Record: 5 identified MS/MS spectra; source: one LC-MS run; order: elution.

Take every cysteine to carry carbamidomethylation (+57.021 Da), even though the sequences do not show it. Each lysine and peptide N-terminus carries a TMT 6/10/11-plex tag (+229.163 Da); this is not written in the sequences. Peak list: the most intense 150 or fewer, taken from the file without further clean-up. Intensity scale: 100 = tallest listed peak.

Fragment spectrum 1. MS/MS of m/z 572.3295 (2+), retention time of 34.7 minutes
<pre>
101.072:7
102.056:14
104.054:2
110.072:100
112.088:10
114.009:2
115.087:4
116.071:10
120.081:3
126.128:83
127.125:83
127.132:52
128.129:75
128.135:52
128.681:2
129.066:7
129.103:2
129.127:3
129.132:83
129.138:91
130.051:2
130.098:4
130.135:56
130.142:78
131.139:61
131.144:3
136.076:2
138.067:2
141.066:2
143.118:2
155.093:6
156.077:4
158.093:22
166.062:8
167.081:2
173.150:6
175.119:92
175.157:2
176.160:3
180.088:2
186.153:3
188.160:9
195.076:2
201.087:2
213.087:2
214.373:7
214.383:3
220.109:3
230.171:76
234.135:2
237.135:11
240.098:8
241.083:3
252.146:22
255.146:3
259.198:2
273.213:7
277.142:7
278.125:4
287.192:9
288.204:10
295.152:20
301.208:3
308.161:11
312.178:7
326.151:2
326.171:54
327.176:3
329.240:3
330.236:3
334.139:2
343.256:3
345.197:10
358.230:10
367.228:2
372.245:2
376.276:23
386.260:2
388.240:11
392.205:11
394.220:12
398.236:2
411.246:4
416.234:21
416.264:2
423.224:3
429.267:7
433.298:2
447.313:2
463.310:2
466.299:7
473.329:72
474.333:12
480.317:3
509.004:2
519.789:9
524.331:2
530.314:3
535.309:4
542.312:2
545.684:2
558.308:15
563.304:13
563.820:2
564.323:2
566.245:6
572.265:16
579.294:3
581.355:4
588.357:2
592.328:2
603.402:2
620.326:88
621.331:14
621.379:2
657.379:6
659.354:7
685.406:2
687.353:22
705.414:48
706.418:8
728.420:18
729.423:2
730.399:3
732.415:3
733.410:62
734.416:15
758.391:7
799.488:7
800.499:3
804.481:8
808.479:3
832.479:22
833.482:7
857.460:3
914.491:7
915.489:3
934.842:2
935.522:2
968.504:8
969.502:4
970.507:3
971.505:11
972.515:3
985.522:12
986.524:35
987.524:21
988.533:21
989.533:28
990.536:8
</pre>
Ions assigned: {"175.119": "y_1", "312.178": "y_2", "411.246": "y_3", "524.331": "y_4", "581.355": "y_5", "728.420": "y_6", "857.460": "y_7", "287.192": "b_1", "416.234": "b_2", "563.304": "b_3", "620.326": "b_4", "733.410": "b_5", "832.479": "b_6", "158.093": "y_1-NH3", "295.152": "y_2-NH3", "394.220": "y_3-NH3", "259.198": "a_1", "388.240": "a_2", "535.309": "a_3", "592.328": "a_4", "705.414": "a_5", "804.481": "a_6", "563.820": "precursor-NH3++", "334.139": "int(EFG)", "102.056": "Imm-E", "110.072": "Imm-H", "112.088": "Imm-R-NH3", "120.081": "Imm-F", "230.171": "tag ion", "126.128": "tag reporter", "127.125": "tag reporter", "127.132": "tag reporter", "128.129": "tag reporter", "128.135": "tag reporter", "129.127": "tag reporter", "129.132": "tag reporter", "129.138": "tag reporter", "130.135": "tag reporter", "130.142": "tag reporter", "131.139": "tag reporter", "131.144": "tag reporter", "564.323": "precursor-NH3++ iso1", "621.331": "b_4 iso1", "706.418": "a_5 iso1", "729.423": "y_6 iso1", "734.416": "b_5 iso1", "833.482": "b_6 iso1"}
Hits:
1) GEFGIVHR (prob. 99%)
Calculated mass: 1142.6399 Da
Precursor neutral mass: 1142.644 Da
Residues whose order the peaks leave open: none

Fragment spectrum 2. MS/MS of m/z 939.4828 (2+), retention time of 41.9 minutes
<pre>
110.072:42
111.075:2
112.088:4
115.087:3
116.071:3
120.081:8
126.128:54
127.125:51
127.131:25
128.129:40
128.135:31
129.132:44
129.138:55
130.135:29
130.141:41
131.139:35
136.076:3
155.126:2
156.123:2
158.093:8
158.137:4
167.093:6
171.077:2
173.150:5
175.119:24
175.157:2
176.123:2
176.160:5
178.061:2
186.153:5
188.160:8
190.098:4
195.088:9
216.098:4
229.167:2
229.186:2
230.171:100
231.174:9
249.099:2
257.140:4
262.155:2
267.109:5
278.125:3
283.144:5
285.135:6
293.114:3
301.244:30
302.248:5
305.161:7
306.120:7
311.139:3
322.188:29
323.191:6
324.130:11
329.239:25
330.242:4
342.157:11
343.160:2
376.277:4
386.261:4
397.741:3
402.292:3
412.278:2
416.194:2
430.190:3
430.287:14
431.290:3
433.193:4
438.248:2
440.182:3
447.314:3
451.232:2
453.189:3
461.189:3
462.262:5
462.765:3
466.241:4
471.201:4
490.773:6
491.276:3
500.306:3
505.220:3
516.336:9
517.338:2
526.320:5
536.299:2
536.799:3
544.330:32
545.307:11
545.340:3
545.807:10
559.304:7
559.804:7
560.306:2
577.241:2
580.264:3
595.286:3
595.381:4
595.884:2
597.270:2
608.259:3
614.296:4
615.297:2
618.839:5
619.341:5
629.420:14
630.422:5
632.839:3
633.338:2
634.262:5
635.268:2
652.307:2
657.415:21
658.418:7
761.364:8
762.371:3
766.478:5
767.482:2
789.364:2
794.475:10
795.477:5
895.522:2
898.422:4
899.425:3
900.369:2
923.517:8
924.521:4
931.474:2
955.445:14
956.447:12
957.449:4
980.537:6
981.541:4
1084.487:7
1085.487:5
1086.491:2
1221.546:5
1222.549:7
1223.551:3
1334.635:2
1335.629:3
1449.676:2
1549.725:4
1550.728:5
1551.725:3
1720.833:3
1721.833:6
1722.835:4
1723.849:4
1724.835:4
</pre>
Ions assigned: {"175.119": "y_1", "322.188": "y_2", "451.232": "y_3", "614.296": "y_4", "761.364": "y_5", "898.422": "y_6", "955.445": "y_7", "1084.487": "y_8", "1221.546": "y_9", "1334.635": "y_10", "1549.725": "y_12", "329.239": "b_1", "430.287": "b_2", "544.330": "b_3", "657.415": "b_4", "794.475": "b_5", "923.517": "b_6", "462.262": "b_6++", "980.537": "b_7", "490.773": "b_7++", "559.304": "b_8++", "632.839": "b_9++", "158.093": "y_1-NH3", "305.161": "y_2-NH3", "597.270": "y_4-NH3", "412.278": "b_2-H2O", "526.320": "b_3-H2O", "301.244": "a_1", "402.292": "a_2", "516.336": "a_3", "629.420": "a_4", "766.478": "a_5", "895.522": "a_6", "167.093": "int(GH-CO)", "195.088": "int(GH)", "216.098": "int(TN)", "249.099": "int(HE-H2O)", "257.140": "int(HF-CO)", "267.109": "int(HE)", "283.144": "int(FY-CO)", "285.135": "int(HF)", "293.114": "int(YE)", "306.120": "int(HEG-H2O)", "311.139": "int(FY)", "324.130": "int(HEG)", "342.157": "int(GHF)", "440.182": "int(FYE)", "461.189": "int(HEGH)", "466.241": "int(TNLH)", "471.201": "int(EGHF)", "505.220": "int(GHFY)", "577.241": "int(HFYE)", "110.072": "Imm-H", "112.088": "Imm-R-NH3", "120.081": "Imm-F", "136.076": "Imm-Y", "230.171": "tag ion", "126.128": "tag reporter", "127.125": "tag reporter", "127.131": "tag reporter", "128.129": "tag reporter", "128.135": "tag reporter", "129.132": "tag reporter", "129.138": "tag reporter", "130.135": "tag reporter", "130.141": "tag reporter", "131.139": "tag reporter", "111.075": "Imm-H iso1", "176.123": "y_1 iso1", "231.174": "tag ion iso1", "302.248": "a_1 iso1", "323.191": "y_2 iso1", "330.242": "b_1 iso1", "343.160": "int(GHF) iso1", "431.290": "b_2 iso1", "462.765": "b_6++ iso1", "491.276": "b_7++ iso1", "517.338": "a_3 iso1", "559.804": "b_8++ iso1", "560.306": "b_8++ iso2", "615.297": "y_4 iso1", "630.422": "a_4 iso1", "633.338": "b_9++ iso1", "658.418": "b_4 iso1", "762.371": "y_5 iso1", "767.482": "a_5 iso1", "795.477": "b_5 iso1", "899.425": "y_6 iso1", "924.521": "b_6 iso1", "956.447": "y_7 iso1", "957.449": "y_7 iso2", "981.541": "b_7 iso1", "1085.487": "y_8 iso1", "1086.491": "y_8 iso2", "1222.549": "y_9 iso1", "1223.551": "y_9 iso2", "1335.629": "y_10 iso1", "1550.728": "y_12 iso1", "1551.725": "y_12 iso2"}
Hits:
1) VTNLHEGHFYEFR (prob. 99%)
Calculated mass: 1876.9423 Da
Precursor neutral mass: 1876.951 Da
Residues whose order the peaks leave open: none

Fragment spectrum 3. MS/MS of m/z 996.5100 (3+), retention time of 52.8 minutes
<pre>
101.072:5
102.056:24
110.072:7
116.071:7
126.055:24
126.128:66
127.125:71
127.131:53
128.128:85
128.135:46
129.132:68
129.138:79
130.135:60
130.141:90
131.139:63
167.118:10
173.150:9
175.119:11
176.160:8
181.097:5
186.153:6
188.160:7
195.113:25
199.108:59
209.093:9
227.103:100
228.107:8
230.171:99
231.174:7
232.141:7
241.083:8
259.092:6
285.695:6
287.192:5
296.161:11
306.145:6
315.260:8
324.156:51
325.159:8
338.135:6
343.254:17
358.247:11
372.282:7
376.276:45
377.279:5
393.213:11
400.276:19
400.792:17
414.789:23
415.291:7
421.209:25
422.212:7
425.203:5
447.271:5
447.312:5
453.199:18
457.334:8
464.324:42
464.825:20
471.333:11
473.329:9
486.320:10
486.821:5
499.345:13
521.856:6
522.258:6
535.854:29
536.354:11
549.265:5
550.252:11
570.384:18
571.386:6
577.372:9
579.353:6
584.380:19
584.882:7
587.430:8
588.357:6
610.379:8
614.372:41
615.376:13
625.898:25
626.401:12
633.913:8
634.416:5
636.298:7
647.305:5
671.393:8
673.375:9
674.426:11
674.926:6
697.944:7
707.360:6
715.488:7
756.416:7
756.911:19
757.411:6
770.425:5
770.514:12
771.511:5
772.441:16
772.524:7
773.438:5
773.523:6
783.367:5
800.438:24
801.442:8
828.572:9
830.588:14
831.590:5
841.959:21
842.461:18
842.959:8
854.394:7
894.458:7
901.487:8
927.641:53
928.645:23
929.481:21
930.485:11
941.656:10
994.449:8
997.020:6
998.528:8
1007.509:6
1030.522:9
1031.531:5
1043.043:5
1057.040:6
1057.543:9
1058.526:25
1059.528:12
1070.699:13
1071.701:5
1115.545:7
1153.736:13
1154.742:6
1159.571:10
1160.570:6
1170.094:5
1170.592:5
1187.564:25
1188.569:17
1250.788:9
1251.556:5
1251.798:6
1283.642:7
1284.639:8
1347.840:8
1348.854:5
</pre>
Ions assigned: {"175.119": "y_1", "232.141": "y_2", "181.097": "y_3++", "549.265": "y_5", "636.298": "y_6", "783.367": "y_7", "854.394": "y_8", "587.430": "b_1", "715.488": "b_2", "358.247": "b_2++", "828.572": "b_3", "414.789": "b_3++", "941.656": "b_4", "471.333": "b_4++", "1070.699": "b_5", "535.854": "b_5++", "584.380": "b_6++", "633.913": "b_7++", "697.944": "b_8++", "1251.556": "y_12-CH4SO", "101.072": "Imm-Q", "102.056": "Imm-E", "230.171": "tag ion", "126.128": "tag reporter", "127.125": "tag reporter", "127.131": "tag reporter", "128.128": "tag reporter", "128.135": "tag reporter", "129.132": "tag reporter", "129.138": "tag reporter", "130.135": "tag reporter", "130.141": "tag reporter", "131.139": "tag reporter", "231.174": "tag ion iso1", "415.291": "b_3++ iso1", "536.354": "b_5++ iso1", "584.882": "b_6++ iso1", "634.416": "b_7++ iso1", "1071.701": "b_5 iso1"}
Hits:
1) KQLIEPVQYDEQGM(ox)AFSTSEGR (prob. 90%)
Calculated mass: 2986.5112 Da
Precursor neutral mass: 2986.508 Da
Residues whose order the peaks leave open: Y9-M14, T18-S19

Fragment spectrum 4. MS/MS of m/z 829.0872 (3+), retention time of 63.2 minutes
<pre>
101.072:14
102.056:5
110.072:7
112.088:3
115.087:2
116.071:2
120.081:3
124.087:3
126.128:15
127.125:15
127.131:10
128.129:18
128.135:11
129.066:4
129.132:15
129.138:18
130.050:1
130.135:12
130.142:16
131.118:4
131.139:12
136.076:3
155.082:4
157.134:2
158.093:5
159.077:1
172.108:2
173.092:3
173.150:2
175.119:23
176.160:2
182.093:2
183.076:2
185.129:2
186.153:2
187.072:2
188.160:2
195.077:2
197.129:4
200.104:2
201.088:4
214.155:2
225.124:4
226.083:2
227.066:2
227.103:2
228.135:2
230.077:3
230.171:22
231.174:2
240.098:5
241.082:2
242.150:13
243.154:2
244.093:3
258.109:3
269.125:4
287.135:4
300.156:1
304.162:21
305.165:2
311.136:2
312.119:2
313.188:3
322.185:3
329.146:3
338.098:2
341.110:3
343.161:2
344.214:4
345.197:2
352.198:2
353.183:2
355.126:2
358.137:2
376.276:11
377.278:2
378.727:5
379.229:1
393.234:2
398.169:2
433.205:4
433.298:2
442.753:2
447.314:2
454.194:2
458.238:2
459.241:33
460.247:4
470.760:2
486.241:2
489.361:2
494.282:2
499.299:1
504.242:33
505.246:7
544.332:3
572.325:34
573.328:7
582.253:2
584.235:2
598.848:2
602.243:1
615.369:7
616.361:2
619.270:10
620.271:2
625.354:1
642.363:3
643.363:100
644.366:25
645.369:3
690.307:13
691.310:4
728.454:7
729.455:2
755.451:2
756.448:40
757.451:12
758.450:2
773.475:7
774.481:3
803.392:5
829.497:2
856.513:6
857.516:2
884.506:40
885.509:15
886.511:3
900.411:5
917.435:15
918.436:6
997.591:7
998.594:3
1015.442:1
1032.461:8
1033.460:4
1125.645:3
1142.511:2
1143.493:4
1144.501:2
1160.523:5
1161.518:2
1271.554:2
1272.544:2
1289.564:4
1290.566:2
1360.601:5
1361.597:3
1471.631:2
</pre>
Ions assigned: {"175.119": "y_1", "304.162": "y_2", "433.205": "y_3", "504.242": "y_4", "619.270": "y_5", "690.307": "y_6", "803.392": "y_7", "917.435": "y_8", "1032.461": "y_9", "1160.523": "y_10", "1289.564": "y_11", "1360.601": "y_12", "344.214": "b_1", "459.241": "b_2", "572.325": "b_3", "643.363": "b_4", "756.448": "b_5", "884.506": "b_6", "997.591": "b_7", "1125.645": "b_8", "158.093": "y_1-NH3", "287.135": "y_2-NH3", "602.243": "y_5-NH3", "900.411": "y_8-NH3", "1015.442": "y_9-NH3", "1142.511": "y_10-H2O", "1143.493": "y_10-NH3", "1271.554": "y_11-H2O", "1272.544": "y_11-NH3", "1471.631": "y_13-NH3", "625.354": "b_4-H2O", "544.332": "a_3", "615.369": "a_4", "728.454": "a_5", "856.513": "a_6", "157.134": "int(LA-CO)", "159.077": "int(AD-CO)", "172.108": "int(QA-CO)", "173.092": "int(AE-CO)", "183.076": "int(AE-H2O)", "185.129": "int(LA)", "187.072": "int(AD)", "200.104": "int(QA)", "201.088": "int(AE)", "214.155": "int(LQ-CO)", "228.135": "int(NL)", "230.077": "int(DN)", "240.098": "int(EQ-H2O)", "242.150": "int(LQ)", "244.093": "int(QD)", "258.109": "int(EQ)", "300.156": "int(DLA)", "311.136": "int(QAE-H2O)", "313.188": "int(ALQ)", "329.146": "int(QAE)", "343.161": "int(DNL)", "358.137": "int(QDN)", "101.072": "Imm-Q", "102.056": "Imm-E", "112.088": "Imm-R-NH3", "230.171": "tag ion", "126.128": "tag reporter", "127.125": "tag reporter", "127.131": "tag reporter", "128.129": "tag reporter", "128.135": "tag reporter", "129.132": "tag reporter", "129.138": "tag reporter", "130.135": "tag reporter", "130.142": "tag reporter", "131.139": "tag reporter", "231.174": "tag ion iso1", "243.154": "int(LQ) iso1", "305.165": "y_2 iso1", "460.247": "b_2 iso1", "505.246": "y_4 iso1", "573.328": "b_3 iso1", "620.271": "y_5 iso1", "644.366": "b_4 iso1", "645.369": "b_4 iso2", "691.310": "y_6 iso1", "729.455": "a_5 iso1", "757.451": "b_5 iso1", "758.450": "b_5 iso2", "857.516": "a_6 iso1", "885.509": "b_6 iso1", "886.511": "b_6 iso2", "918.436": "y_8 iso1", "998.594": "b_7 iso1", "1033.460": "y_9 iso1", "1144.501": "y_10-NH3 iso1", "1161.518": "y_10 iso1", "1290.566": "y_11 iso1", "1361.597": "y_12 iso1"}
Hits:
1) NDLALQLQAEQDNLADAEER (prob. 99%)
Calculated mass: 2484.2295 Da
Precursor neutral mass: 2484.240 Da
Residues whose order the peaks leave open: none

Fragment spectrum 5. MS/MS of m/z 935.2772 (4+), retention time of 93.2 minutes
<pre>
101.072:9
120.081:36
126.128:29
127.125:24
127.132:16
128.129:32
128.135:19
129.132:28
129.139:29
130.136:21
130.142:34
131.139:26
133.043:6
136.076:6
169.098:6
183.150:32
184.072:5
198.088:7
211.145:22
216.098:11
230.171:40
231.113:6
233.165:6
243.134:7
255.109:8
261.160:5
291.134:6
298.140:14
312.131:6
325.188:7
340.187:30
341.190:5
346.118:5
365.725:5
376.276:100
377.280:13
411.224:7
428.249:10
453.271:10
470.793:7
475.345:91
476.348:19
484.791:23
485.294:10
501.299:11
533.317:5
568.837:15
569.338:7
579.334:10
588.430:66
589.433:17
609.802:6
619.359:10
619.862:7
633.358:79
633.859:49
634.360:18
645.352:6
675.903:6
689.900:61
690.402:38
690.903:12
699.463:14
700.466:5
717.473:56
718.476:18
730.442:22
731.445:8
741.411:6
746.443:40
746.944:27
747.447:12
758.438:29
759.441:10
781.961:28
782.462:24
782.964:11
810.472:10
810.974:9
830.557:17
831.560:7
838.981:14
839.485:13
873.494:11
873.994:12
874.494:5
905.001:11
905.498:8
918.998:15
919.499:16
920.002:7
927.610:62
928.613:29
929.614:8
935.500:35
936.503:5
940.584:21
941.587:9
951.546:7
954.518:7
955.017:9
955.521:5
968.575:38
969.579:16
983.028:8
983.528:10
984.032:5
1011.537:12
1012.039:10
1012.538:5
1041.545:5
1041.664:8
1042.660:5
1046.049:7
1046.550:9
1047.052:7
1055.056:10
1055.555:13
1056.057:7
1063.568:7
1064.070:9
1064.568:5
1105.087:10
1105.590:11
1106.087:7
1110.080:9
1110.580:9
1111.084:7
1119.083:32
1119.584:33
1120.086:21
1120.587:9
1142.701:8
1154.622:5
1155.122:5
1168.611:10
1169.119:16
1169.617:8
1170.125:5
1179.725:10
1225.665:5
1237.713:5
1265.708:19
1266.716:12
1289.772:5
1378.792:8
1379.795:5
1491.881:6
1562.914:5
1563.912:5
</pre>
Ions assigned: {"376.276": "y_1", "475.345": "y_2", "588.430": "y_3", "717.473": "y_4", "830.557": "y_5", "927.610": "y_6", "1142.701": "y_8", "1289.772": "y_9", "951.546": "y_16++", "501.299": "b_2", "645.352": "b_4", "758.438": "b_5", "428.249": "b_6++", "968.575": "b_7", "484.791": "b_7++", "533.317": "b_8++", "568.837": "b_9++", "1265.708": "b_10", "633.358": "b_10++", "1378.792": "b_11", "689.900": "b_11++", "1491.881": "b_12", "746.443": "b_12++", "1562.914": "b_13", "781.961": "b_13++", "810.472": "b_14++", "838.981": "b_15++", "918.998": "b_16++", "954.518": "b_17++", "983.028": "b_18++", "1011.537": "b_19++", "1055.056": "b_20++", "1119.083": "b_21++", "1168.611": "b_22++", "699.463": "y_4-H2O", "741.411": "b_5-NH3", "1046.049": "b_20-H2O++", "1110.080": "b_21-H2O++", "730.442": "a_5", "940.584": "a_7", "1237.713": "a_10", "169.098": "int(PA)", "183.150": "int(IP-CO)", "198.088": "int(SQ-H2O)", "211.145": "int(IP)", "216.098": "int(SQ)", "233.165": "int(IF-CO)", "243.134": "int(EI)", "261.160": "int(IF)", "298.140": "int(PAE)", "325.188": "int(NPL)", "340.187": "int(PLE)", "346.118": "int(AGGC)", "411.224": "int(LPAE)", "453.271": "int(PLEI)", "101.072": "Imm-Q", "120.081": "Imm-F", "133.043": "Imm-C(cam)", "230.171": "tag ion", "126.128": "tag reporter", "127.125": "tag reporter", "127.132": "tag reporter", "128.129": "tag reporter", "128.135": "tag reporter", "129.132": "tag reporter", "129.139": "tag reporter", "130.136": "tag reporter", "130.142": "tag reporter", "131.139": "tag reporter", "341.190": "int(PLE) iso1", "377.280": "y_1 iso1", "476.348": "y_2 iso1", "485.294": "b_7++ iso1", "569.338": "b_9++ iso1", "589.433": "y_3 iso1", "633.859": "b_10++ iso1", "634.360": "b_10++ iso2", "690.402": "b_11++ iso1", "690.903": "b_11++ iso2", "700.466": "y_4-H2O iso1", "718.476": "y_4 iso1", "731.445": "a_5 iso1", "746.944": "b_12++ iso1", "747.447": "b_12++ iso2", "759.441": "b_5 iso1", "782.462": "b_13++ iso1", "782.964": "b_13++ iso2", "810.974": "b_14++ iso1", "831.560": "y_5 iso1", "839.485": "b_15++ iso1", "919.499": "b_16++ iso1", "920.002": "b_16++ iso2", "928.613": "y_6 iso1", "929.614": "y_6 iso2", "941.587": "a_7 iso1", "955.017": "b_17++ iso1", "955.521": "b_17++ iso2", "969.579": "b_7 iso1", "983.528": "b_18++ iso1", "984.032": "b_18++ iso2", "1012.039": "b_19++ iso1", "1012.538": "b_19++ iso2", "1046.550": "b_20-H2O++ iso1", "1047.052": "b_20-H2O++ iso2", "1055.555": "b_20++ iso1", "1056.057": "b_20++ iso2", "1110.580": "b_21-H2O++ iso1", "1111.084": "b_21-H2O++ iso2", "1119.584": "b_21++ iso1", "1120.086": "b_21++ iso2", "1120.587": "b_21++ iso3", "1169.119": "b_22++ iso1", "1169.617": "b_22++ iso2", "1170.125": "b_22++ iso3", "1266.716": "b_10 iso1", "1379.795": "b_11 iso1", "1563.912": "b_13 iso1"}
Hits:
1) RDGSIPLPAEILAGGCAGGSQVIFTNPLEIVK (prob. 99%)
Calculated mass: 3737.0592 Da
Precursor neutral mass: 3737.080 Da
Residues whose order the peaks leave open: R1-D2, G3-S4, T25-N26

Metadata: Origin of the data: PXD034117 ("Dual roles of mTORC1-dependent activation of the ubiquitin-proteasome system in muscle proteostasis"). The sample was prepared from Mus musculus. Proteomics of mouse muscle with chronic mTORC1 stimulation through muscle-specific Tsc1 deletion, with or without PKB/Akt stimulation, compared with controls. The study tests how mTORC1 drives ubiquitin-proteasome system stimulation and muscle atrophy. Conditions of this sample: material: skeletal muscle. Digestion: trypsin. Measured on Q Exactive HF.